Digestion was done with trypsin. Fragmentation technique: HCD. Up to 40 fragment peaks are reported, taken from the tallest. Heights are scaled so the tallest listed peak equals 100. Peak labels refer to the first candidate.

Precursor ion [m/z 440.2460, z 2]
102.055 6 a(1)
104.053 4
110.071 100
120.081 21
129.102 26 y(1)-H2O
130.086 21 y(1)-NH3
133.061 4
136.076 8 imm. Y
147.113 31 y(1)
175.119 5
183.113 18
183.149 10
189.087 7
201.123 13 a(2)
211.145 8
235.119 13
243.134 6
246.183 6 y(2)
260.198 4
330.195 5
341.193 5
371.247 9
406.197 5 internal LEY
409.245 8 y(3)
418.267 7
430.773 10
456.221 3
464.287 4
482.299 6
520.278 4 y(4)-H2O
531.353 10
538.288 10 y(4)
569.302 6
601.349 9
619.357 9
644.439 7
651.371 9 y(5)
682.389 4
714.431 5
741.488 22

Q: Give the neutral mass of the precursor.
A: By the relation M = (m/z − 1.00728) × 2, M is 878.477 Da.

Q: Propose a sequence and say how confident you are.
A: EVLEYVK (0.99)
Likely also present: HPIISALK/2 at m/z 439.78, with b(2) 235.119, y(2) 260.198, y(4) 418.267, y(5) 531.353, b(6) 619.357, y(6) 644.439, y(7) 741.488